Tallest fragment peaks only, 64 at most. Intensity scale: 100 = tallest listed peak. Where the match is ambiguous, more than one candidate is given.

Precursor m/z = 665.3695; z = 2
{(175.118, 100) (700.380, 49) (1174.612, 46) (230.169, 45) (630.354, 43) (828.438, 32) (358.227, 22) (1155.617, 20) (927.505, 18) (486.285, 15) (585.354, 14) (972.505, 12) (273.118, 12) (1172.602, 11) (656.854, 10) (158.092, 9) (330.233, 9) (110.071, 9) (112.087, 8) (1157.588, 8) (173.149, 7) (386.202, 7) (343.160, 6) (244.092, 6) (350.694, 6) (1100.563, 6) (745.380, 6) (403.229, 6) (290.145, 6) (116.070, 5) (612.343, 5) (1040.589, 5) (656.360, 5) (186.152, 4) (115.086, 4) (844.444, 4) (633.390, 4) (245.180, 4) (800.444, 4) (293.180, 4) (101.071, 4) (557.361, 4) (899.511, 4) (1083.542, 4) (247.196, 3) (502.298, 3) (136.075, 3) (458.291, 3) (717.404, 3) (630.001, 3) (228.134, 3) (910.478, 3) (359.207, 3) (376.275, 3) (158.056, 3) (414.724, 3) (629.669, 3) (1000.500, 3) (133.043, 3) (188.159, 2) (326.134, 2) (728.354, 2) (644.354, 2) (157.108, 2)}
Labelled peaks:
Q immonium: 101.071
R-NH3 immonium: 112.087
y1-H2O: 157.108
y1-NH3: 158.092
y1: 175.118
internal QV: 228.134
cleaved tag: 230.169
internal DQ: 244.092
y2-NH3: 273.118
y2: 290.145
a1: 330.233
internal QVD: 343.160
b1: 358.227
y3-NH3: 386.202
y3: 403.229
a2: 458.291
b2: 486.285
y4: 502.298
a3: 557.361
b3: 585.354
y5-H2O: 612.343
y5: 630.354
precursor-H2O++: 656.360
precursor-NH3++: 656.854
b4: 700.380
y6-NH3: 728.354
y6: 745.380
a5: 800.444
b5: 828.438
y7: 844.444
a6: 899.511
b6-NH3: 910.478
b6: 927.505
y8: 972.505
b7: 1040.589
b8: 1155.617
Peptide candidates:
#1 [+229.1629]-QQVDQVLDR | very strong, 99%
Mods: a TMT 6/10/11-plex tag on the N-terminus
Chemical formula: C53[13C]4H97N16[15N]O19
Calculated mass: 1328.7251 Da
Precursor error: -0.5 ppm
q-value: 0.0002
Protein match: Tubulin alpha chain (NEMVEDRAFT_v1g242597, A7S3G2)
Species: Nematostella vectensis
Stretches of unproven order: none

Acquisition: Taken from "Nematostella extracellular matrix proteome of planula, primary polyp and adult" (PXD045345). Sample from Nematostella vectensis. Mesoglea decellularized with N-lauryl-sarcosinate and water washes; proteins solubilized in 1 M DTT at 90 °C, TCA precipitated, SP3 trypsin digestion, TMT10plex labelling pooled as TMT9plex, offline high pH RP fractionation, LC-MS/MS on Q Exactive. Conditions of this sample: material: decellularized mesoglea (extracellular matrix). The proteins were cleaved with trypsin. MS used: Q Exactive.